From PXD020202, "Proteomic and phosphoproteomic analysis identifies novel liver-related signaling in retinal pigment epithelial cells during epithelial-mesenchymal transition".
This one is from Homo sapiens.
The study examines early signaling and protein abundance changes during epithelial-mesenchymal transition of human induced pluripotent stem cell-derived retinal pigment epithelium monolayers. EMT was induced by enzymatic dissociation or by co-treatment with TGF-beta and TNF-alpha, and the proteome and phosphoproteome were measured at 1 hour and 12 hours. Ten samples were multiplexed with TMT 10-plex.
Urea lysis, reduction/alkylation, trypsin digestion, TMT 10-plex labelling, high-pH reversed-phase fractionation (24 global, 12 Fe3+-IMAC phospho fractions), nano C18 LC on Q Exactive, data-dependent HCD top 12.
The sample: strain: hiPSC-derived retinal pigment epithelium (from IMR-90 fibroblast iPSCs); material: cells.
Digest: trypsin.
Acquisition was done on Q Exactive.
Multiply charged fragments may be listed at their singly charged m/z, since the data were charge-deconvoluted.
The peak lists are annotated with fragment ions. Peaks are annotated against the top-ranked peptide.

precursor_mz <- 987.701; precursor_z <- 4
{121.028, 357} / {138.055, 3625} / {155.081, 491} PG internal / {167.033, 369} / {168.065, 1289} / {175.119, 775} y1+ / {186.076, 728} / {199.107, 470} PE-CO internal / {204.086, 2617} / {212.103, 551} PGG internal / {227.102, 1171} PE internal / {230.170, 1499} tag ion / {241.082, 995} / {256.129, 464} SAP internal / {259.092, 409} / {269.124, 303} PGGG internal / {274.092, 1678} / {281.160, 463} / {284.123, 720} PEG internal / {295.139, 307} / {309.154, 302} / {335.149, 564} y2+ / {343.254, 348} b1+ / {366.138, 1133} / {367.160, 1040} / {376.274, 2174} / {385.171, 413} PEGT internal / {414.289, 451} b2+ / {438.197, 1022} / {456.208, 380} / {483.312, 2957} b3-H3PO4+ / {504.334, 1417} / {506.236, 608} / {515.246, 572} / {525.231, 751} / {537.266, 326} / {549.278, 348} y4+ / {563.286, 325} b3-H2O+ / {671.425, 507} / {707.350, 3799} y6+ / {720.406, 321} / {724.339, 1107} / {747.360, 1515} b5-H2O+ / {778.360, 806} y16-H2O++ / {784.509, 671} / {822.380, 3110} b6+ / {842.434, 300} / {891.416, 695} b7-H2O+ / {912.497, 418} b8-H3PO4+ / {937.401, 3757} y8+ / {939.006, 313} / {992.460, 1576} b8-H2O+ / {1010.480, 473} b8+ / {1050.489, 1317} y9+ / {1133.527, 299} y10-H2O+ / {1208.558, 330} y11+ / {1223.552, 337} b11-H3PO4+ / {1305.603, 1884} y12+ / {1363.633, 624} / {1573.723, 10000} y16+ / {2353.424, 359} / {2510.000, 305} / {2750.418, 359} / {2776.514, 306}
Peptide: (+229.16)-LAS(+79.97)PSGSTSS(+79.97)GLEVVAPEGTSAPGGGPGTLDDSATIC(+57.02)R (confidence 45%); or (+229.16)-LAS(+79.97)PSGSTS(+79.97)SGLEVVAPEGTSAPGGGPGTLDDSATIC(+57.02)R (confidence 20%); or (+229.16)-LAS(+79.97)PS(+79.97)GSTSSGLEVVAPEGTSAPGGGPGTLDDSATIC(+57.02)R (confidence 10%); or (+229.16)-LAS(+79.97)PSGSTSSGLEVVAPEGT(+79.97)SAPGGGPGTLDDSATIC(+57.02)R (confidence 5%); or something else (confidence 20%)
The peaks do not settle the modification site.
Precursor neutral mass: 3946.775 Da